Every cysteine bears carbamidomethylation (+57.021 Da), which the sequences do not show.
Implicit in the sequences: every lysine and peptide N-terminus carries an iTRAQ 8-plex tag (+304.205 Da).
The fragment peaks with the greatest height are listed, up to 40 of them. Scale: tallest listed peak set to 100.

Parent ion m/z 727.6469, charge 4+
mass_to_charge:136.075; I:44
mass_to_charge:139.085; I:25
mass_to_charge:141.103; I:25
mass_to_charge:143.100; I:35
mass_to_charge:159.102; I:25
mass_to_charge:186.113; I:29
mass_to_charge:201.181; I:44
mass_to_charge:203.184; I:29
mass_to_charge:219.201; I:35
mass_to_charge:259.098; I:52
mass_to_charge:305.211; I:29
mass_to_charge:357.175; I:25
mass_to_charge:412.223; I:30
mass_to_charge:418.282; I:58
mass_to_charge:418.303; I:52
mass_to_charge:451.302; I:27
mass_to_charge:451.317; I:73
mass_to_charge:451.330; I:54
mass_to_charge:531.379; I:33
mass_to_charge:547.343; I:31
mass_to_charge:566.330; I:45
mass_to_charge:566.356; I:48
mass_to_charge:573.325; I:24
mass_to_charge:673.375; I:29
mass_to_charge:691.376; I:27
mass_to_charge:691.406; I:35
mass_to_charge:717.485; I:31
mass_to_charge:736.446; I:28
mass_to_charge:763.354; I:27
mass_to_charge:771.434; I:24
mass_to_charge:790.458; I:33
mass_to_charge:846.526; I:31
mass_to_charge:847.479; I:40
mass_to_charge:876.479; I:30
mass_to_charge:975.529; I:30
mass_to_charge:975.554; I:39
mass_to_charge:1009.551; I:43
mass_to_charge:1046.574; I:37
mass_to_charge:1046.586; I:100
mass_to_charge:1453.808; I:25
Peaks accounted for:
y1 +K	451.317
y2 +D	566.356
y4 +GI	736.446
y7 +GSE	1009.551
b1 +L	418.303
b2 +E	547.343
b4 +GS	691.406
b5 +V	790.458
b6 +G	847.479
b7 +Q	975.529
b8 +A	1046.574
b4-H2O	673.375
IDQ internal	357.175
tag ion	305.211
Putative peptide: LEGSVGQAVIDQLGNLGSEGIDK
Assignment confidence: secure, 99%
Other contenders: n/a
Mods: only the fixed ones | Monoisotopic mass: 2906.5810 Da | Cleavages seen: 11 of 22 | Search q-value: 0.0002

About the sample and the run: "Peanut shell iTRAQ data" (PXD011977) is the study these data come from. Species: Arachis hypogaea. Recorded for this sample: run type: fraction series; material: shell; extract: high-pH reversed-phase peptide fraction; itraq channels: mixed treatment conditions. The protease used was trypsin. Instrument of acquisition: TripleTOF 5600.